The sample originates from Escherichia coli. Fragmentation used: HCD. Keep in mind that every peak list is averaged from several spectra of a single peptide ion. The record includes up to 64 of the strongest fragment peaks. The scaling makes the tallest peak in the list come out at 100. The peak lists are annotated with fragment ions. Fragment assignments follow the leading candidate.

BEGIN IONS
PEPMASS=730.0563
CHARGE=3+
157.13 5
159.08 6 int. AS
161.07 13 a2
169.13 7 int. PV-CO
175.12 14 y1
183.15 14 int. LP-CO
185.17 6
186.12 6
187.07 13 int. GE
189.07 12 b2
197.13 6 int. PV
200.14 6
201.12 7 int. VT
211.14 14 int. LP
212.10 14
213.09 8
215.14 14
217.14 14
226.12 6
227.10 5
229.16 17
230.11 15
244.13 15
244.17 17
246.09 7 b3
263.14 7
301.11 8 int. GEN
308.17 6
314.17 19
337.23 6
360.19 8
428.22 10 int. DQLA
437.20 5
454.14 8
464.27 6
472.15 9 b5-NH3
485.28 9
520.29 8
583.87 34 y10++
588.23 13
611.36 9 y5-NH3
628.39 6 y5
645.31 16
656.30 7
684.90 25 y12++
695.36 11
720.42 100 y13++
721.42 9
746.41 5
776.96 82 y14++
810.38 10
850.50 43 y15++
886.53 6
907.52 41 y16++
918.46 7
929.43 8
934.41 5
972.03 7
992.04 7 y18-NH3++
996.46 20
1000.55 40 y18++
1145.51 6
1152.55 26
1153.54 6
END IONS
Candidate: GMGENFIASDQLALLPVTRR 99%
Mods: none
Chemical formula: C95H158N28O29S
Calculated monoisotopic mass: 2187.1470 Da
Protein: Glutamine--fructose-6-phosphate aminotransferase [isomerizing] (glmS, P17169)
Protein positions: 184-203
Taxon: Escherichia coli
Residues whose order the peaks leave open: G1-M2, S9-D10, Q11-L15, P16-R19